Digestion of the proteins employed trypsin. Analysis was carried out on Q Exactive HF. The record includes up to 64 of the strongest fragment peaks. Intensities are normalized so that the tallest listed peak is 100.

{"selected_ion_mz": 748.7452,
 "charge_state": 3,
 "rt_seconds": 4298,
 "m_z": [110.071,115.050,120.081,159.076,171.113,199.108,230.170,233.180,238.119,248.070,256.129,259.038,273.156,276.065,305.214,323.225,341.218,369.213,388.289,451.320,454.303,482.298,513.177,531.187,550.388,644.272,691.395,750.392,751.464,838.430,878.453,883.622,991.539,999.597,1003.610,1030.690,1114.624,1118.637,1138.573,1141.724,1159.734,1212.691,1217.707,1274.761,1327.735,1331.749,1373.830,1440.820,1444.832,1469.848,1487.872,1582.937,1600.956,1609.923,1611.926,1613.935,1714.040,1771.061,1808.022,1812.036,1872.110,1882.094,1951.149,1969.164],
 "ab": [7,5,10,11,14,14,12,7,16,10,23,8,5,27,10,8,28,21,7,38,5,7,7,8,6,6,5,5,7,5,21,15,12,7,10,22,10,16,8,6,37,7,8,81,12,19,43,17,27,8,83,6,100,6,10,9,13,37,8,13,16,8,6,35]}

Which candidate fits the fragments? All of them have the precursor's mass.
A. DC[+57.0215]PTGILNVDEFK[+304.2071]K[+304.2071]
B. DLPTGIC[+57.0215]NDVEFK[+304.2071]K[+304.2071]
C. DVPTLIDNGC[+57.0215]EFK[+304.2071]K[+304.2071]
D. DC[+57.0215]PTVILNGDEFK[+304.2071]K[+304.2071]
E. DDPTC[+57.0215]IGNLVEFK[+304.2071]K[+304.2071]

Option: A; peptide: DC[+57.0215]PTGILNVDEFK[+304.2071]K[+304.2071].

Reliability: 0.99
Ion assignments:
  120.081 F immonium
  159.076 int TG
  171.113 int GI
  199.108 int PT
  238.119 int PTG-H2O
  248.070 a2
  256.129 int PTG
  276.065 b2
  305.214 intact tag
  341.218 int ILN
  369.213 int PTGI
  451.320 y1
  482.298 int PTGIL
  513.177 b5-H2O
  531.187 b5
  644.272 b6
  883.622 y2
  1030.690 y3
  1141.724 y4-H2O
  1159.734 y4
  1274.761 y5
  1373.830 y6
  1487.872 y7
  1582.937 y8-H2O
  1600.956 y8
  1714.040 y9
  1771.061 y10
  1872.110 y11
  1951.149 y12-H2O
  1969.164 y12